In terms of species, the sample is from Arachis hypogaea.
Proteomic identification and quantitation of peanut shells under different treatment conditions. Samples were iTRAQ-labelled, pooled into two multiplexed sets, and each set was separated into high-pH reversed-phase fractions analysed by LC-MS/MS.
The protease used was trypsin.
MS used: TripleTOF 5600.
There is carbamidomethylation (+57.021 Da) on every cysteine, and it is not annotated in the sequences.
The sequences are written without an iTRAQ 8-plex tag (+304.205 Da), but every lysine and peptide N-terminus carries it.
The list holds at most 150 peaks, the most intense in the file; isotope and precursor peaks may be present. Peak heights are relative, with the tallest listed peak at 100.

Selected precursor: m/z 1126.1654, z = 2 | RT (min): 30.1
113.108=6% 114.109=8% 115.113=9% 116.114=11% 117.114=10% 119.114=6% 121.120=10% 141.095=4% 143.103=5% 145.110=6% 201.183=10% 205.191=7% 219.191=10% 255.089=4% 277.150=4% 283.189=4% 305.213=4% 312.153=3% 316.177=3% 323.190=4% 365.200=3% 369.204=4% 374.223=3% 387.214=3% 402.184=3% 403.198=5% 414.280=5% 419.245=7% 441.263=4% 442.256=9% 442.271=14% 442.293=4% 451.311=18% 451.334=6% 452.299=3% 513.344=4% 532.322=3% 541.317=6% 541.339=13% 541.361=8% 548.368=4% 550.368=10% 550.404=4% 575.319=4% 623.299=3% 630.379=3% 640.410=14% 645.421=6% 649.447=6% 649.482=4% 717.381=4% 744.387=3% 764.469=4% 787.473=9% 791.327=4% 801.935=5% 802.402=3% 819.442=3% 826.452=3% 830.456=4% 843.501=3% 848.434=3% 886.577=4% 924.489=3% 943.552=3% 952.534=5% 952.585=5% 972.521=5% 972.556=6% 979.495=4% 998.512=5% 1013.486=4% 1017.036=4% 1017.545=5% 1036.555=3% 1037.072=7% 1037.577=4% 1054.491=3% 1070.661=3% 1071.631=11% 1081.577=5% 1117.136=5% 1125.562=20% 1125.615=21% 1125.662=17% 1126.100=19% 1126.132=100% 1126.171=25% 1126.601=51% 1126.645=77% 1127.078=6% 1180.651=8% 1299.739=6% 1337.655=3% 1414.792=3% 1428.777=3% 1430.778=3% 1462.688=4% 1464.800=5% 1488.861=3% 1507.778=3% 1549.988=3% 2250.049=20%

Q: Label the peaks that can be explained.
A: y1 +K 451.311, y3 +VV 649.447, y4 +D 764.469, y6 +GM 952.534, y7 +E 1081.577, y8 +V 1180.651, y11 +GQV 1464.800, b1 +H 442.271, b2 +V 541.339, b3 +V 640.410, b4 +F 787.473, b6 +GQ 972.556, b7 +V 1071.631, b9 +VE 1299.739, b11^2 +GM 744.387, a1 414.280, a2 513.344, precursor-H2O^2 1117.136, precursor^2 1126.132, whole tag 305.213, reporter ion 113.108, reporter ion 114.109, reporter ion 115.113, reporter ion 116.114, reporter ion 117.114, reporter ion 119.114, reporter ion 121.120

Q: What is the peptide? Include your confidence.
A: {"HVVFGQVVEGMDVVK": "firm, 99%"}

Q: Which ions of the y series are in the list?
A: y1, y3, y4, y6, y7, y8 and y11.